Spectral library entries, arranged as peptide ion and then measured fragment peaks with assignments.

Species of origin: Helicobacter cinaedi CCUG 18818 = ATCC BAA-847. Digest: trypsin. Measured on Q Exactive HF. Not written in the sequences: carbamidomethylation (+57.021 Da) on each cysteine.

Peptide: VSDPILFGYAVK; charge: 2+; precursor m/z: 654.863
797.4547  100 = y7, 684.3716  71 = y6, 183.1490  70 = internal-PI-CO, 1007.5928  62 = y9, 211.1440  42 = internal-PI
537.3034  35 = y5, 910.5356  26 = y8, 147.1127  22 = y1, 159.1127  22 = a2, 136.0758  19 = immonium Y
284.1242  19 = b3-H2O, 129.1021  19 = y1-H2O, 1209.6646  17 = y11, 324.2281  17 = internal-PIL, 326.1722  15 = internal-DPI
130.0862  15 = y1-NH3, 120.0811  15 = immonium F, 246.1819  14 = y2, 317.2185  14 = y3, 292.1285  13 = internal-GYA
439.1974  13 = internal-FGYA, 762.4213  13, 355.2062  12, 504.2981  12 = y9 2+, 480.2802  12 = y4
1122.6052  12 = y10, 110.0719  12, 187.1072  11 = b2, 213.0857  11 = internal-DP, 911.5524  11
169.0978  11 = b2-H2O, 368.1588  10 = internal-FGY, 518.2697  10, 185.0917  10 = internal-DP-CO, 302.1348  10 = b3
834.4152  9, 399.1861  9 = b4, 962.4574  9, 552.2812  8, 215.1388  8
Estimated confidence: 0.99

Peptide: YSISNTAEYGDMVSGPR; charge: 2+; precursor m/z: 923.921
981.4465  100 = y9, 1181.5273  94 = y11, 1110.4893  79 = y10, 818.3820  75 = y8, 646.3338  66 = y6
1483.6500  63 = y14, 1186.5612  59, 159.0914  51, 362.2025  50, 129.1025  46
1282.5685  43 = y12, 136.0755  37 = immonium Y, 251.1030  33 = b2, 884.4071  33, 1396.6151  31 = y13
1485.6967  30, 1372.6406  30, 1055.5138  28, 416.2256  27 = y4, 1185.5619  25
475.2866  23, 528.2673  23, 223.1080  22 = a2, 346.1778  21 = b3-H2O, 147.1133  21
201.1236  21 = internal-SI, 299.1744  21, 1054.5262  21, 218.1498  18, 661.3668  18
233.0924  17 = b2-H2O, 1466.6124  17 = y14-NH3, 1092.4838  16 = y10-H2O, 1344.6565  16, 1457.7101  16
329.1942  16 = y3, 304.0226  15, 305.1821  15, 1002.4669  14, 515.2942  14 = y5
Estimated confidence: 0.99

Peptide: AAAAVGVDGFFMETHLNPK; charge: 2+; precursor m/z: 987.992
214.1184  100 = b3, 285.1557  98 = b4, 1435.6676  36 = y12, 1591.7587  35 = y14, 257.1606  33 = a4
1025.5328  29, 244.1655  29 = y2, 1320.6376  27 = y11, 1116.5520  27 = y9, 441.2434  27 = b6
313.1867  26 = internal-AAAV, 339.2027  24, 143.0815  24 = b2, 342.1760  20, 358.2078  20 = y3
169.0971  19, 1348.5990  19, 356.2293  19 = a5, 969.4810  18 = y8, 608.3522  18 = y5
709.4019  17 = y6, 1078.4724  16, 838.4419  15 = y7, 1192.5140  15, 129.1025  14 = y1-H2O
384.2242  14 = b5, 1024.5310  14, 370.2050  14, 1234.5544  13, 240.1338  13
242.1496  12 = internal-AAV, 413.2494  12 = a6, 268.1652  11, 285.1909  10, 396.2241  10
1077.4835  10, 1534.7344  9 = y13, 963.4370  9, 299.1707  9 = internal-AAVG, 115.0868  9 = a2
Estimated confidence: 0.99

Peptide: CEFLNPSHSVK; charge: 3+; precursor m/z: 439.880
120.0810  100 = immonium F, 654.3568  98 = y6, 290.0801  83 = b2, 437.1485  81 = b3, 262.0857  60 = a2
129.1024  46 = y1-H2O, 327.6821  44 = y6 2+, 233.1648  43 = internal-FL-CO, 110.0716  40 = immonium H, 470.2716  36 = y4
133.0430  35 = a1, 147.1127  32 = y1, 557.3036  31 = y5, 199.0535  30, 130.0865  30 = y1-NH3
768.4002  28 = y7, 225.0981  26 = internal-SH, 186.1238  23, 333.2135  23 = y3, 665.3132  21
664.3123  21, 261.1587  17 = internal-FL, 249.1237  16, 199.0718  15, 636.3491  15 = y6-H2O
171.0762  14, 490.2437  13, 409.1915  13, 228.1340  12 = internal-LN, 549.2853  12
508.2543  11 = internal-PSHSV, 136.0757  11, 419.1378  11 = b3-H2O, 175.1193  11, 116.0167  11
227.0488  11, 452.2618  10 = y4-H2O, 161.0381  10, 183.1129  10, 391.1720  9
Estimated confidence: 0.99